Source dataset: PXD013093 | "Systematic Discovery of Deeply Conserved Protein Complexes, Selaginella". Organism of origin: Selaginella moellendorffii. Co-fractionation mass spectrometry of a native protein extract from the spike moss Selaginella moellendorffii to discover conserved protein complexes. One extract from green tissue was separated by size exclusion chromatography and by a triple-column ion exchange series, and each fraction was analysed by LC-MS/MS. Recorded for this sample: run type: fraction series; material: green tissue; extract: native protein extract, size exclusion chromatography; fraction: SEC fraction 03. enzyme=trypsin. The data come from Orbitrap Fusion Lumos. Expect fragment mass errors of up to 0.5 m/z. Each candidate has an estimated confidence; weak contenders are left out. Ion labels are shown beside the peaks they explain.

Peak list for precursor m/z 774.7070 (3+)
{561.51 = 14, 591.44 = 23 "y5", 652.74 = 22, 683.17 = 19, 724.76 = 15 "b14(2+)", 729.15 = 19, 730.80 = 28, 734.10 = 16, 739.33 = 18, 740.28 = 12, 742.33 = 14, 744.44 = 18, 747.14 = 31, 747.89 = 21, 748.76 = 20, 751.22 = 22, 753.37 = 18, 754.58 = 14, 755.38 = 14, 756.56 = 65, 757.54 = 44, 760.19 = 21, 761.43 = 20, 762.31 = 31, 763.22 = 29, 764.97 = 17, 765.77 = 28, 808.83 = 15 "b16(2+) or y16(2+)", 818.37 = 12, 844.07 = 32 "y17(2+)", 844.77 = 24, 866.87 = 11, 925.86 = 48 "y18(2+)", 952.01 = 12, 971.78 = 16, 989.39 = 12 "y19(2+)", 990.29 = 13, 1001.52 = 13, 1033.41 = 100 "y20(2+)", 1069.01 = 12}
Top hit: WASQYAASTAEGKPPADPSM[+15.9949]LK
Estimated confidence: probable, 90%
Elemental formula: C102H156N26O34S
Bond coverage: 6 of 21
Taxon: Selaginella moellendorffii
Residues whose order the peaks leave open: W1-A2, A6-P14, P15-D17, P18-K22